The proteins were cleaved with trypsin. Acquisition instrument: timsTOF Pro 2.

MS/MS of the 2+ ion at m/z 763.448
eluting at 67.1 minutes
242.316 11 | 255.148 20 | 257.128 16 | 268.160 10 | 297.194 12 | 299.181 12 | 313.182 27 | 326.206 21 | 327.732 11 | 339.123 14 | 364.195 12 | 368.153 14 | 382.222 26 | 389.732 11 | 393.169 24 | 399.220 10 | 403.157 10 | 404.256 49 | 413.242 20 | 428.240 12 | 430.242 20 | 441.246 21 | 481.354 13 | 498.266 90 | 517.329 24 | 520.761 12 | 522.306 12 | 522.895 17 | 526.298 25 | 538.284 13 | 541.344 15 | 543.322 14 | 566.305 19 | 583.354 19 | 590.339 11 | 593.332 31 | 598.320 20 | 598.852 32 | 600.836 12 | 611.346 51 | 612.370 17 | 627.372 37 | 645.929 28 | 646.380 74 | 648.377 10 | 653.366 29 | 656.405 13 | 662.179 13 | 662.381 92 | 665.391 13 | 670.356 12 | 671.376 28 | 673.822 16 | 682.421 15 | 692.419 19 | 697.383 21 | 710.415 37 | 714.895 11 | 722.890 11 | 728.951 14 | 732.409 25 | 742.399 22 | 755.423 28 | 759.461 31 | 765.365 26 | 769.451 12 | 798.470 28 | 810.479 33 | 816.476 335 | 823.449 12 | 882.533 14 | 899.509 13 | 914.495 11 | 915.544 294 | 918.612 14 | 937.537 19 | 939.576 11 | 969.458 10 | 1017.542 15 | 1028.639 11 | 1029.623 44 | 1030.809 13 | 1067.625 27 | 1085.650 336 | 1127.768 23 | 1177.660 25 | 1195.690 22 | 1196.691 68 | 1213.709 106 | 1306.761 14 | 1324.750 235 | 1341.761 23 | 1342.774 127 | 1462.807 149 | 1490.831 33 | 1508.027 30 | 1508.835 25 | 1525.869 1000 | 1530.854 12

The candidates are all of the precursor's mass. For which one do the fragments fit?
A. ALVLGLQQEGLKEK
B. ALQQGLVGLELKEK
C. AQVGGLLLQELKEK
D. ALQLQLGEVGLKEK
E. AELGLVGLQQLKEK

Best fit: B
Matched b and y ion counts: 3 for A, 16 for B, 4 for C, 6 for D and 3 for E.

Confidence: 99%
Assignments: 313.182 b3+ | 399.220 internal VGLE | 404.256 y3+ | 441.246 b4+ | 498.266 b5+ | 517.329 y4+ | 543.322 y10++ | 583.354 a6+ | 593.332 b6-H2O+ | 598.852 y11-NH3++ | 611.346 b6+ | 646.380 y5+ | 662.381 y12-H2O++ | 671.376 y12++ | 682.421 a7+ | 692.419 b7-H2O+ | 710.415 b7+ | 759.461 y6+ | 798.470 y7-H2O+ | 816.476 y7+ | 915.544 y8+ | 1028.639 y9+ | 1067.625 y10-H2O+ | 1085.650 y10+ | 1195.690 y11-H2O+ | 1196.691 y11-NH3+ | 1213.709 y11+ | 1324.750 y12-NH3+ | 1341.761 y12+